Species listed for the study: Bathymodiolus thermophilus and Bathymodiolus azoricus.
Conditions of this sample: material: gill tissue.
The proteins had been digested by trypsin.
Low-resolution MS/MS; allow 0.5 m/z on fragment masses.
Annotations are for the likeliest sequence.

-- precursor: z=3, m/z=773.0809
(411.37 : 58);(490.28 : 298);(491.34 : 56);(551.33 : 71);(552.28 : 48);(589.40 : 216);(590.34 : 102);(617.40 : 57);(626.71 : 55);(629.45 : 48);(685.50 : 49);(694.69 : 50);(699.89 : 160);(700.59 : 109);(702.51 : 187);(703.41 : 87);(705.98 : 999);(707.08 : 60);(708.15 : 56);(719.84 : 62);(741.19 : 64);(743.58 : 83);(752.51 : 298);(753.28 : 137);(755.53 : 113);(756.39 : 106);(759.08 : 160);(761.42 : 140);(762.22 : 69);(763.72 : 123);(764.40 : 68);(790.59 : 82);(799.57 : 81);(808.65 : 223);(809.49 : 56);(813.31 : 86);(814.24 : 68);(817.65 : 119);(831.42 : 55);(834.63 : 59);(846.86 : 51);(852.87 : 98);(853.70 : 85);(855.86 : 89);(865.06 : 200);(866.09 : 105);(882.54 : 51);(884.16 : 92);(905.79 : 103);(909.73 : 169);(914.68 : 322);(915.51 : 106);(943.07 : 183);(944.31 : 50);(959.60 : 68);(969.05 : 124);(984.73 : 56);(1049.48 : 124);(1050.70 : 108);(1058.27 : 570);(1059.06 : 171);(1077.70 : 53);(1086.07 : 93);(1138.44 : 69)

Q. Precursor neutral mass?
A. The m/z less the proton mass (1.00728), all multiplied by 3, is 2316.221 Da.

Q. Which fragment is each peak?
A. 490.28 = y5+ | 589.40 = y6+ | 702.51 = y7+ | 817.65 = y15++ | 852.87 = y16++ | 909.73 = y17++ | 1058.27 = y20++ | 705.98 = y20+++ | 831.42 = b8+ | 694.69 = b13++ | 759.08 = b14++ | 865.06 = b16++ | 914.68 = b17++ | 943.07 = b18++ | 1086.07 = b21++ | 799.57 = b15-H2O++ | 808.65 = b15++ or y15-H2O++ | 491.34 = y5+ isotope | 590.34 = y6+ isotope | 703.41 = y7+ isotope

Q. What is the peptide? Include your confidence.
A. TTPSIIAFPKDSEEVLVGQSAK
Confidence in the match: 99%
Lower-ranked matches: none in contention

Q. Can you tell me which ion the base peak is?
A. The ion y20+++ gives the peak at m/z 705.98; it corresponds to the last 20 residues (PSIIAFPKDSEEVLVGQSAK), charge 3+.

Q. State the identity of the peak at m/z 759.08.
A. m/z 759.08 represents b14++, namely the first 14 residues (TTPSIIAFPKDSEE), charge 2+.